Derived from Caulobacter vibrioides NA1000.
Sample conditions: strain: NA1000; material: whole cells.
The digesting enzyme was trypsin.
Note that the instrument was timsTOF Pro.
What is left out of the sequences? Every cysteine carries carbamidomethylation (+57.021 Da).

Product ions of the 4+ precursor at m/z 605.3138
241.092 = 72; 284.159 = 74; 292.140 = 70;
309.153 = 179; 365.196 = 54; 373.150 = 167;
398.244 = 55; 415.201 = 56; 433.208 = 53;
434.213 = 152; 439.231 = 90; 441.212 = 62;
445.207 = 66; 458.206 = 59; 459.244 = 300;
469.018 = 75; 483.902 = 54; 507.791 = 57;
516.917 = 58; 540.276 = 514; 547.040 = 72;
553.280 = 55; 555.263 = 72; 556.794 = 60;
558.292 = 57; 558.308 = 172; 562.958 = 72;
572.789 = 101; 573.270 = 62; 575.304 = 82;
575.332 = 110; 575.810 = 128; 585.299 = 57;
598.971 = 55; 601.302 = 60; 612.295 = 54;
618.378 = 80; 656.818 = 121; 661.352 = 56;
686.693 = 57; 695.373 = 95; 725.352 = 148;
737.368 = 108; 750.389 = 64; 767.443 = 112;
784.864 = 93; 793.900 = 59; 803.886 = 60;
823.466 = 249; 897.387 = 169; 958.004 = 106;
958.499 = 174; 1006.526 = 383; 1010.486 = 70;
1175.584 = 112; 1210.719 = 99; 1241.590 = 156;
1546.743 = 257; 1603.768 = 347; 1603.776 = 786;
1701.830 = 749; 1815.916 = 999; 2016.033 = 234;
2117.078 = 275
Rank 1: LGMTTVLVGPHAAASTSEHVHFR [99%]
Modifications: none
Monoisotopic mass: 2417.2274 Da
Error: -0.5 ppm
Bond coverage: 12 of 22
From protein: Pyrimidine 5'-nucleotidase family protein (CCNA_00284, A0A0H3C5K2)
Annotation:
241.092 = 72 = n/a; 284.159 = 74 = n/a; 292.140 = 70 = internal GPH;
309.153 = 179 = n/a; 365.196 = 54 = n/a; 373.150 = 167 = n/a;
398.244 = 55 = n/a; 415.201 = 56 = n/a; 433.208 = 53 = internal MTTV;
434.213 = 152 = n/a; 439.231 = 90 = n/a; 441.212 = 62 = n/a;
445.207 = 66 = n/a; 458.206 = 59 = n/a; 459.244 = 300 = y3;
469.018 = 75 = n/a; 483.902 = 54 = y13^3; 507.791 = 57 = n/a;
516.917 = 58 = n/a; 540.276 = 514 = n/a; 547.040 = 72 = n/a;
553.280 = 55 = n/a; 555.263 = 72 = n/a; 556.794 = 60 = n/a;
558.292 = 57 = n/a; 558.308 = 172 = y4; 562.958 = 72 = n/a;
572.789 = 101 = n/a; 573.270 = 62 = n/a; 575.304 = 82 = n/a;
575.332 = 110 = n/a; 575.810 = 128 = n/a; 585.299 = 57 = b6-H2O;
598.971 = 55 = n/a; 601.302 = 60 = n/a; 612.295 = 54 = y11-H2O^2;
618.378 = 80 = n/a; 656.818 = 121 = y12^2; 661.352 = 56 = n/a;
686.693 = 57 = n/a; 695.373 = 95 = y5; 725.352 = 148 = y13^2;
737.368 = 108 = n/a; 750.389 = 64 = n/a; 767.443 = 112 = n/a;
784.864 = 93 = n/a; 793.900 = 59 = n/a; 803.886 = 60 = n/a;
823.466 = 249 = n/a; 897.387 = 169 = n/a; 958.004 = 106 = y18^2;
958.499 = 174 = y18^2+i; 1006.526 = 383 = n/a; 1010.486 = 70 = n/a;
1175.584 = 112 = n/a; 1210.719 = 99 = n/a; 1241.590 = 156 = y11;
1546.743 = 257 = y14; 1603.768 = 347 = n/a; 1603.776 = 786 = y15;
1701.830 = 749 = n/a; 1815.916 = 999 = y17; 2016.033 = 234 = y19;
2117.078 = 275 = y20